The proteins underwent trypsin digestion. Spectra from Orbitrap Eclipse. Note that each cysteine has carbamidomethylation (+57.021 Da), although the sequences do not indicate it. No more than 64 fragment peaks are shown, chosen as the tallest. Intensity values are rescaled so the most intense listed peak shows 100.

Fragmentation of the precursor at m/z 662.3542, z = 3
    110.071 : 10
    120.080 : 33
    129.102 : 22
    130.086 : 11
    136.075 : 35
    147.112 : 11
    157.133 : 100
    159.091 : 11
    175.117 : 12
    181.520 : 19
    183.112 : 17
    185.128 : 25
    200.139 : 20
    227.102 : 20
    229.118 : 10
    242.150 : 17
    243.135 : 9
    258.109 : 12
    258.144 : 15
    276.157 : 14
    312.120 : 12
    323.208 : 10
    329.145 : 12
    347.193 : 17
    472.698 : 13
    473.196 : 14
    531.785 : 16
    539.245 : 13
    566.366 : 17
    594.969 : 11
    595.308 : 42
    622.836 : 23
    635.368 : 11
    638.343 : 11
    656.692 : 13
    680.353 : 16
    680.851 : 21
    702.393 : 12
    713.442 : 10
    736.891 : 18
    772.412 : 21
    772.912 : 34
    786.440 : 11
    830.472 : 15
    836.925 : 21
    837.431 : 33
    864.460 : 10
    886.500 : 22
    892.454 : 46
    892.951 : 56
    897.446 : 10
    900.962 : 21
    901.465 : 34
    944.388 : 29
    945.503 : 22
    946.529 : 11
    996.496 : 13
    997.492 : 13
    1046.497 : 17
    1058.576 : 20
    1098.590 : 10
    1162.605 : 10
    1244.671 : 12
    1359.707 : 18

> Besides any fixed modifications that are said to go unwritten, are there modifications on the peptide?
None to report.

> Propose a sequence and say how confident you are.
AIQEALDWLDKNQLAEK
Confidence: 90%

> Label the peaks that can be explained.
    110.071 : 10 none
    120.080 : 33 none
    129.102 : 22 y1-H2O
    130.086 : 11 y1-NH3
    136.075 : 35 none
    147.112 : 11 y1
    157.133 : 100 a2
    159.091 : 11 imm(W)
    175.117 : 12 none
    181.520 : 19 none
    183.112 : 17 none
    185.128 : 25 b2
    200.139 : 20 none
    227.102 : 20 none
    229.118 : 10 none
    242.150 : 17 none
    243.135 : 9 none
    258.109 : 12 none
    258.144 : 15 y2-H2O
    276.157 : 14 y2
    312.120 : 12 none
    323.208 : 10 none
    329.145 : 12 int. QEA
    347.193 : 17 y3
    472.698 : 13 none
    473.196 : 14 none
    531.785 : 16 none
    539.245 : 13 none
    566.366 : 17 none
    594.969 : 11 none
    595.308 : 42 none
    622.836 : 23 y10^2
    635.368 : 11 none
    638.343 : 11 none
    656.692 : 13 none
    680.353 : 16 y11^2
    680.851 : 21 y11^2 isotope
    702.393 : 12 none
    713.442 : 10 none
    736.891 : 18 y12^2
    772.412 : 21 y13^2
    772.912 : 34 y13^2 isotope
    786.440 : 11 none
    830.472 : 15 y7
    836.925 : 21 y14^2
    837.431 : 33 y14^2 isotope
    864.460 : 10 none
    886.500 : 22 none
    892.454 : 46 y15-NH3^2
    892.951 : 56 y15-NH3^2 isotope
    897.446 : 10 none
    900.962 : 21 y15^2
    901.465 : 34 y15^2 isotope
    944.388 : 29 none
    945.503 : 22 y8
    946.529 : 11 none
    996.496 : 13 none
    997.492 : 13 none
    1046.497 : 17 none
    1058.576 : 20 y9
    1098.590 : 10 none
    1162.605 : 10 none
    1244.671 : 12 y10
    1359.707 : 18 y11

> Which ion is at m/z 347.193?
m/z 347.193 corresponds to y3, i.e. the last 3 residues (AEK), charge 1+.

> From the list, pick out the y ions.
y1, y2, y3, y7, y8, y9, y10, y11, y12, y13, y14 and y15.